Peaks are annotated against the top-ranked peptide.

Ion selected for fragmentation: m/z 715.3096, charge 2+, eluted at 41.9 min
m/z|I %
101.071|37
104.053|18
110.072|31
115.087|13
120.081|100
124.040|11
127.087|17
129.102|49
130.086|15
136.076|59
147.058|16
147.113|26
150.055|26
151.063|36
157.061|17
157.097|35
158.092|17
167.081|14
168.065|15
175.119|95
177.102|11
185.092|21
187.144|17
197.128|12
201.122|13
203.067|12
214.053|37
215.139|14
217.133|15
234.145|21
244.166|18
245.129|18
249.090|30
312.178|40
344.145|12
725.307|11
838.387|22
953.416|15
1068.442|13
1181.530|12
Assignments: y1 +R at 175.12, y5 at 725.31, y6 +L at 838.39, y7 +D at 953.42, y8 +D at 1068.44, y9 +L at 1181.53, b2 +TM[Oxidation] at 249.09, y1-NH3 at 158.09, b2-CH4SO at 185.09, LDD internal at 344.15, immonium M at 104.05, immonium F at 120.08
Putative peptide: TM[Oxidation]LDDLC[Propionamide]NFDR - 70% or other - 30%
Neutral mass: 1428.605 Da

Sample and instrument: The enzyme used for digestion was trypsin. MS/MS fragmentation: HCD.